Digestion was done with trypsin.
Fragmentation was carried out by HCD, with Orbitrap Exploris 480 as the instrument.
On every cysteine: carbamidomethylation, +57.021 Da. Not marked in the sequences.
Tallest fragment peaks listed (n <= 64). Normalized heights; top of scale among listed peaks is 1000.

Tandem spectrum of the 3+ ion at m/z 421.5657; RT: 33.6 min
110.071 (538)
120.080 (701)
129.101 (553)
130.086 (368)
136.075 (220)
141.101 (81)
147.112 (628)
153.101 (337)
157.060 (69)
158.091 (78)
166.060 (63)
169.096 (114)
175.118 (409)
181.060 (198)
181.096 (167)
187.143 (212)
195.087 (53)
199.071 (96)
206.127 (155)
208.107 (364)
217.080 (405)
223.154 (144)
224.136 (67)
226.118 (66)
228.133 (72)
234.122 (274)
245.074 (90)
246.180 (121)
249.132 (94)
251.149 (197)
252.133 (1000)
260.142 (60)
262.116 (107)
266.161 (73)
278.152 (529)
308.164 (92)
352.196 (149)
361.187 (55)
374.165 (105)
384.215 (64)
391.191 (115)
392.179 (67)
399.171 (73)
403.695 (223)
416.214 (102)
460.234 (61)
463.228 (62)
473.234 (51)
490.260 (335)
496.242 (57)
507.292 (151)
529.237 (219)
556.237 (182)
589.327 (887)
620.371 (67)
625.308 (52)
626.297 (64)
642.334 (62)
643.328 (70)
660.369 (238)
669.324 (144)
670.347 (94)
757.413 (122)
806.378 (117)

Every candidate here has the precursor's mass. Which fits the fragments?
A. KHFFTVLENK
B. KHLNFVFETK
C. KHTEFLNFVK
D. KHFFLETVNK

Candidate C.

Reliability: 0.99
Assigned peaks:
- 147.112: y1 +K
- 246.180: y2 +V
- 507.292: y4 +NF
- 620.371: y5 +L
- 266.161: b2 +KH
- 496.242: b4 +TE
- 643.328: b5 +F
- 129.101: y1-H2O
- 130.086: y1-NH3
- 490.260: y4-NH3
- 249.132: b2-NH3
- 625.308: b5-H2O
- 626.297: b5-NH3
- 361.187: NFV internal
- 110.071: H immonium
- 120.080: F immonium